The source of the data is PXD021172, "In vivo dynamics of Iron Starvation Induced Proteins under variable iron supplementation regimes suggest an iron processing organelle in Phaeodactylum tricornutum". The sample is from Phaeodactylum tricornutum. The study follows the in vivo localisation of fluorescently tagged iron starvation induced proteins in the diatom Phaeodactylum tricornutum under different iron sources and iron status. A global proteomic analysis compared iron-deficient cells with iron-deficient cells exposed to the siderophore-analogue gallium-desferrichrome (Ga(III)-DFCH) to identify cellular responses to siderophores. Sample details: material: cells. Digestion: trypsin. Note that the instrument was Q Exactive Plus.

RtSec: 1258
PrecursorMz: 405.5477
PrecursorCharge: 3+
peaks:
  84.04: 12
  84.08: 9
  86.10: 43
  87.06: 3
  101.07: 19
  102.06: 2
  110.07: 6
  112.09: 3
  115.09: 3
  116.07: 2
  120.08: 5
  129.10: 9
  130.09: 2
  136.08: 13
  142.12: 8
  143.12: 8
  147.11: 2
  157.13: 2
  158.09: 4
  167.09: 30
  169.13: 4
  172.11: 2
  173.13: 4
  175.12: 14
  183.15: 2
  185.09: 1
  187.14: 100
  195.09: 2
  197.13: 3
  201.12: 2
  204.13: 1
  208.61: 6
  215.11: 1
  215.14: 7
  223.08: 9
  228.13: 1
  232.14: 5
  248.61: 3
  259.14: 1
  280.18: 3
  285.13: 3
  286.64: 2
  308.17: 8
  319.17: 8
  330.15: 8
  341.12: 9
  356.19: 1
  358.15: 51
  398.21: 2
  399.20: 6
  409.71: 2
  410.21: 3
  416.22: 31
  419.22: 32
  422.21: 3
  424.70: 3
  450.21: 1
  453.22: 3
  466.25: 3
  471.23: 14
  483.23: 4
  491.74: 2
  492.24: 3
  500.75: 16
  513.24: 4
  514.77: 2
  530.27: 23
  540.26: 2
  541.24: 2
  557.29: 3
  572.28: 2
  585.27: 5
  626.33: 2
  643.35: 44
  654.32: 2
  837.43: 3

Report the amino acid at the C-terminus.
R, that is, arginine.

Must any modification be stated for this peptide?
Yes. Reportable: carbamidomethylation on H4.

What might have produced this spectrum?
{"TIYH(cam)LNPSGR": 0.90}

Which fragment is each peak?
imm L/I (86.10), imm N (87.06), imm H (110.07), imm R-NH3 (112.09), imm Y (136.08), y1-NH3 (158.09), y1 (175.12), internal-PS (185.09), a2 (187.14), b2-H2O (197.13), y4(2+) (208.61), y2-NH3 (215.11), b2 (215.14), internal-LN (228.13), y2 (232.14), internal-H(cam)L-CO (280.18), b4(2+) (286.64), internal-H(cam)L (308.17), y3 (319.17), internal-YH(cam)-CO (330.15), internal-YH(cam) (358.15), y4-H2O (398.21), y4-NH3 (399.20), y7-H2O(2+) (410.21), y4 (416.22), y7(2+) (419.22), internal-H(cam)LN (422.21), internal-IYH(cam) (471.23), y8-H2O(2+) (491.74), y8-NH3(2+) (492.24), y8(2+) (500.75), y5-NH3 (513.24), y5 (530.27), y9(2+) (557.29), b4 (572.28), internal-YH(cam)LN (585.27), y6-NH3 (626.33), y6 (643.35), y7 (837.43)

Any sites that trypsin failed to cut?
Zero missed sites.

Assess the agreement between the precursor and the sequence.
The theoretical m/z is 405.5474, which gives an error of +0.7 ppm.

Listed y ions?
y1, y2, y3, y4, y5, y6, y7, y8 and y9.

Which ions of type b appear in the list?
b2 and b4.